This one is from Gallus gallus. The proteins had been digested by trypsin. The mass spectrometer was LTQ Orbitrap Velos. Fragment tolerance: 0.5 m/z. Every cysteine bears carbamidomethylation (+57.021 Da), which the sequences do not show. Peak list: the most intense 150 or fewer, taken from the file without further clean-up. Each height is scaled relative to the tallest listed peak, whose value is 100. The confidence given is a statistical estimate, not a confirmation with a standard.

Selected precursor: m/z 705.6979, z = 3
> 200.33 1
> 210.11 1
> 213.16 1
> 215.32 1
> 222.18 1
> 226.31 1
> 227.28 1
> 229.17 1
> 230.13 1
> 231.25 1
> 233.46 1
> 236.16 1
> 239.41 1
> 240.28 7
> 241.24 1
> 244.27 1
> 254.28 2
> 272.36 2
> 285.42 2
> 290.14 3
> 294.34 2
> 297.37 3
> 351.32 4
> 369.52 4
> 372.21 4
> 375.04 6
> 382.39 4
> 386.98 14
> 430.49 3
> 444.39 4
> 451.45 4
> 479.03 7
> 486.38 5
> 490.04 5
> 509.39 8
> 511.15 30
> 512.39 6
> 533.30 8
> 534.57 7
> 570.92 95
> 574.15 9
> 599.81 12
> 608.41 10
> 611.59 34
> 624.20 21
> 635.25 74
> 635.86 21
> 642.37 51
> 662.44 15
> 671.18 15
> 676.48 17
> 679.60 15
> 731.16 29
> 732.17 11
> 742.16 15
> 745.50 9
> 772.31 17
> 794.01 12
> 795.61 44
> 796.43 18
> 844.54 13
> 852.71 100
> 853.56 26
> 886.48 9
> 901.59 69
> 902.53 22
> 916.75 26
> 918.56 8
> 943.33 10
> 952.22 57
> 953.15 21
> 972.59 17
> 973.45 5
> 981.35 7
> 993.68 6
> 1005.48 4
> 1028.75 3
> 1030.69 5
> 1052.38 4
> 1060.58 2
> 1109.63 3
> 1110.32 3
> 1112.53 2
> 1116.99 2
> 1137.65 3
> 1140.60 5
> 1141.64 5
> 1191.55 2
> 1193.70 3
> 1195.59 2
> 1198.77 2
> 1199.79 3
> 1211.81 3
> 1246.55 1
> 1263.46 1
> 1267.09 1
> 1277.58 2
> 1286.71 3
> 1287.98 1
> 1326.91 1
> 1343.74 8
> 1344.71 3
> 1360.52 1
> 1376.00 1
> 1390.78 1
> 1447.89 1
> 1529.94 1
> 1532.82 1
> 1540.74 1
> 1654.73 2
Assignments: 772.31: y7, 386.98: y7(2+), 444.39: y8(2+) +D, 382.39: y11(3+) +VGT, 608.41: y12(2+) +A, 1286.71: y13 +A, 731.16: y15(2+) +SS, 795.61: y16(2+) +E, 852.71: y17(2+) +N, 916.75: y18(2+) +K, 611.59: y18(3+), 952.22: y19(2+) +A, 635.25: y19(3+), 742.16: b7, 486.38: b10(2+) +SAA, 1343.74: b14, 509.39: b5-17, 1109.63: b12-18, 918.56: b19-18(2+), 1344.71: b14 isotope
Likeliest peptide: IVAKNESSAAVGTDGERAPSR
Confidence in the match: secure
Bonds covered: 11 of 20
Precursor neutral mass: 2114.072 Da
Order not shown by the fragments: I1-V2, V11-T13, G15-R21